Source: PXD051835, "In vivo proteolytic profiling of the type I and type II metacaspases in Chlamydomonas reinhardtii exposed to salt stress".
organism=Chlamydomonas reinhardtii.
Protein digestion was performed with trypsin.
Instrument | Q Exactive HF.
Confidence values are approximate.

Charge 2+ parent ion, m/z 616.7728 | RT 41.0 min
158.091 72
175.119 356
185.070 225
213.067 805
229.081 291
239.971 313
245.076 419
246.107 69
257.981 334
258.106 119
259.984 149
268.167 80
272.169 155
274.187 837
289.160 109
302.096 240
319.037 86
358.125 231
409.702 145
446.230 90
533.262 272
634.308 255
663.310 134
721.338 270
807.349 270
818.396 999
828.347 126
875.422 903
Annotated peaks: 175.119: y1, 274.187: y2, 446.230: y4, 533.262: y5, 634.308: y6, 721.338: y7, 818.396: y8, 409.702: y8²⁺, 875.422: y9, 229.081: b2, 358.125: b3, 158.091: y1-NH3, 245.076: internal-DE, 246.107: internal-TSG, 302.096: internal-DEG
Peptide candidates:
1. (+42.01)-ADEGPSTSGDVR, probability 99%
Modified residues: acetylation on the N-terminus
Molecular formula: C48H77N15O23
Intensity explained: 65%
Bond coverage: 9 of 11
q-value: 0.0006
Protein match: Uncharacterized protein (CHLRE_09g402350v5, A8J1J9)
Position in protein: 2-13
Species: Chlamydomonas reinhardtii
Observed mass: 1231.531 Da